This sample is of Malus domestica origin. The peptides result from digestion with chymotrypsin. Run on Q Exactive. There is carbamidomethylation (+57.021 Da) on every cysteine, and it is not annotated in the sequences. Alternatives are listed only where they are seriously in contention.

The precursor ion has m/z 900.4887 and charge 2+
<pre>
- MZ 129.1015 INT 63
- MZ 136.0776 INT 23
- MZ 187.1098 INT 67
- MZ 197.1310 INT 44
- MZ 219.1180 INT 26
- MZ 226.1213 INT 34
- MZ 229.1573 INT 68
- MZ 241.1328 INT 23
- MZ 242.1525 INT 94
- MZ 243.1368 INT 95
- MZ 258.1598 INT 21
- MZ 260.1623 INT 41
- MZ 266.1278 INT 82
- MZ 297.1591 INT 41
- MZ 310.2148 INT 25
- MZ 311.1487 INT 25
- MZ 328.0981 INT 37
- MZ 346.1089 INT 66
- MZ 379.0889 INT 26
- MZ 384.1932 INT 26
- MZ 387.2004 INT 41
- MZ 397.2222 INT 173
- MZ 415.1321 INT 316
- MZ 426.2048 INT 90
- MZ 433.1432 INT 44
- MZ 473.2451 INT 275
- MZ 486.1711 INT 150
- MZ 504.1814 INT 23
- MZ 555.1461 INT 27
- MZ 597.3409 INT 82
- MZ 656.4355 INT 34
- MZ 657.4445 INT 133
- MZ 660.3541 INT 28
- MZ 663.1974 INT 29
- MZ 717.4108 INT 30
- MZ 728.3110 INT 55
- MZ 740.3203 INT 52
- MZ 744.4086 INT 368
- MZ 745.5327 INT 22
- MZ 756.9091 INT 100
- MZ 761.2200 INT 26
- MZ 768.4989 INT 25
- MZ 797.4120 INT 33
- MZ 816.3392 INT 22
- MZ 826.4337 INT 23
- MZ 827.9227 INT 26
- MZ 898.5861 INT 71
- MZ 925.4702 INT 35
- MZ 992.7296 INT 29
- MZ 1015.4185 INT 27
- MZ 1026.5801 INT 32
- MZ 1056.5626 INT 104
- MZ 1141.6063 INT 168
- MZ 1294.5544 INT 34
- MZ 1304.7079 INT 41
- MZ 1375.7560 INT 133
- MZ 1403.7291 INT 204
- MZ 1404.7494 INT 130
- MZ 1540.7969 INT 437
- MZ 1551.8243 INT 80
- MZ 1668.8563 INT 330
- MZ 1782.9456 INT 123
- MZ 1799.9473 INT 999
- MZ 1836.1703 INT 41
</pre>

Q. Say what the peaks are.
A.
y2: 260.1623
y3: 397.2222
y9: 1056.5626
b2: 258.1598
b3: 387.2004
b5: 597.3409
b6: 744.4086
b9: 1026.5801
b10: 1141.6063
b12: 1403.7291
b13: 1540.7969
b14: 1668.8563
y2-H2O: 242.1525
y2-NH3: 243.1368
b2-NH3: 241.1328
precursor: 1799.9473
Imm-Y: 136.0776

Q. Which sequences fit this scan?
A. TREPLFPGKDYVHQL (99%)